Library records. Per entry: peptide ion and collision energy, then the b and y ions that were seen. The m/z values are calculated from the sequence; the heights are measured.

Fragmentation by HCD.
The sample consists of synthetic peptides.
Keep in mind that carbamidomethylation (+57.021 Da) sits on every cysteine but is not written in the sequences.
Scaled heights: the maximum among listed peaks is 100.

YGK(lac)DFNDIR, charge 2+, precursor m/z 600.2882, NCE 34
175.119 31 y1
221.092 8 b2
288.203 100 y2
403.230 7 y3
421.208 29 b3
490.246 7 y7 2+
517.273 15 y4
518.757 1 y8 2+
536.235 7 b4
664.341 50 y5
683.304 1 b5
779.368 98 y6
797.346 1 b6
912.373 2 b7
979.484 26 y7
1036.506 79 y8

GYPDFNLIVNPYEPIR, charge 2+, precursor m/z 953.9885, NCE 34
175.119 19 y1
221.092 3 b2
288.203 2 y2
385.256 44 y3
514.298 6 y4
677.362 4 y5
774.414 58 y6
807.367 2 b7
888.457 56 y7
987.526 100 y8
1100.610 77 y9
1213.694 29 y10
1327.737 29 y11
1474.805 10 y12
1589.832 8 y13
1686.885 6 y14

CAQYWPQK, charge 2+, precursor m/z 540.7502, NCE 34
147.113 19 y1
232.075 22 b2
275.171 7 y2
360.134 27 b3
372.224 100 y3
523.197 7 b4
558.303 18 y4
709.276 2 b5
721.367 10 y5
849.425 9 y6
920.462 8 y7

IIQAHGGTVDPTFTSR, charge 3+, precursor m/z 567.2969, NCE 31
175.119 100 y1
227.175 8 b2
255.637 2 y4 2+
262.151 2 y2
354.687 25 y6 2+
355.234 2 b3
363.199 9 y3
412.201 4 y7 2+
426.271 3 b4
496.762 5 b10 2+
510.267 15 y4
563.330 4 b5
611.315 16 y5
620.352 1 b6
637.810 5 y12 2+
673.328 8 y13 2+
677.373 1 b7
708.367 49 y6
778.421 7 b8
793.900 1 y15 2+
823.394 9 y7
922.463 2 y8
992.516 10 b10
1080.532 1 y10
1137.553 4 y11
1274.612 1 y12

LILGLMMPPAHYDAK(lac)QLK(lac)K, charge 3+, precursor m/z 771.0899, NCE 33
147.113 9 y1
227.175 26 b2
340.259 2 b3
347.229 14 y2
397.281 9 b4
460.313 3 y3
588.372 3 y4
637.841 4 y9 2+
721.886 9 y11 2+
770.412 100 y12 2+
835.932 12 y13 2+
859.525 4 y6
901.452 2 y14 2+
974.552 4 y7
986.505 7 y16 2+
1043.047 5 y17 2+
1137.615 6 y8
1274.674 7 y9
1345.711 2 y10
1442.764 11 y11
1539.817 26 y12

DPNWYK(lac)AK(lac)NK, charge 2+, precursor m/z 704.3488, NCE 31
147.113 40 y1
213.087 48 b2
261.156 37 y2
327.130 57 b3
448.248 2 y6 2+
461.272 53 y3
513.209 24 b4
532.309 72 y4
541.287 12 y7 2+
631.296 3 b9 2+
646.835 7 y9 2+
676.273 12 b5
732.425 67 y5
876.389 11 b6
895.488 100 y6
947.426 8 b7
1081.568 43 y7
1147.542 5 b8
1195.611 10 y8
1261.585 1 b9

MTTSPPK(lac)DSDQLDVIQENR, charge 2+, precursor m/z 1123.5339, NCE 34
175.119 56 y1
233.095 35 b2
289.162 51 y2
546.263 64 y4
659.347 33 y5
758.416 89 y6
873.442 42 y7
913.450 100 y15 2+
1114.585 26 y9
1316.644 39 y11
1431.671 39 y12
1728.840 32 y14

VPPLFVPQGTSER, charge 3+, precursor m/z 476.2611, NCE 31
175.119 57 y1
196.100 3 y3 2+
197.128 28 b2
246.624 2 y4 2+
275.135 1 y5 2+
294.181 5 b3
304.162 8 y2
387.691 93 y7 2+
391.194 23 y3
407.265 14 b4
437.225 18 y8 2+
492.241 17 y4
549.263 100 y5
554.334 73 b5
567.301 40 y10 2+
615.828 4 y11 2+
653.402 61 b6
664.354 7 y12 2+
677.321 19 y6
750.455 1 b7
774.374 71 y7
873.442 3 y8
878.513 1 b8
1020.511 9 y9

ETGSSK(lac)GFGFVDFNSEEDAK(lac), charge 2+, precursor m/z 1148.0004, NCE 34
231.098 24 b2
288.119 12 b3
375.151 16 b4
534.241 27 y4
663.283 51 y5
750.315 80 y6
864.358 53 y7
1011.427 77 y8
1070.479 14 b10
1126.453 100 y9
1225.522 66 y10
1372.590 35 y11
1429.612 71 y12
1431.643 19 b13
1576.680 25 y13
1633.702 67 y14

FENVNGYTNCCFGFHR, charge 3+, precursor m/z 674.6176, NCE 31
156.593 1 y2 2+
175.119 75 y1
258.638 1 y4 2+
277.118 100 b2
312.178 47 y2
332.172 10 y5 2+
391.161 55 b3
412.187 7 y6 2+
459.246 21 y3
490.230 4 b4
492.202 21 y7 2+
516.268 66 y4
549.224 11 y8 2+
599.748 24 y9 2+
604.273 4 b5
661.294 2 b6
663.336 47 y5
681.279 6 y10 2+
709.790 22 y11 2+
766.812 26 y12 2+
816.346 7 y13 2+
823.367 36 y6
824.357 20 b7
873.367 4 y14 2+
937.888 3 y15 2+
983.397 30 y7
1097.440 31 y8
1198.488 38 y9
1199.479 19 b10
1359.509 2 b11
1361.551 7 y10
1418.573 12 y11
1532.616 6 y12

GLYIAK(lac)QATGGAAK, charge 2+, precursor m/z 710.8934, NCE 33
147.113 36 y1
171.113 17 b2
218.150 19 y2
334.176 46 b3
346.208 11 y4
403.230 14 y5
504.278 23 y6
575.315 31 y7
703.373 37 y8
903.489 56 y9
974.527 100 y10
1087.611 29 y11

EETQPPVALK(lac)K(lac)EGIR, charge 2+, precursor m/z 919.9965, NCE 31
175.119 13 y1
259.092 12 b2
288.203 2 y2
345.224 6 y3
360.140 4 b3
474.267 3 y4
494.295 2 y7 2+
583.309 1 b10 2+
585.251 3 b5
627.874 9 y10 2+
674.383 8 y5
676.401 100 y11 2+
683.367 1 b11 2+
852.410 1 b8
874.499 12 y6
965.494 1 b9
987.583 8 y7
1058.620 15 y8
1157.689 5 y9
1254.742 18 y10
1351.794 44 y11
1479.853 1 y12
1580.901 2 y13
1664.874 1 b14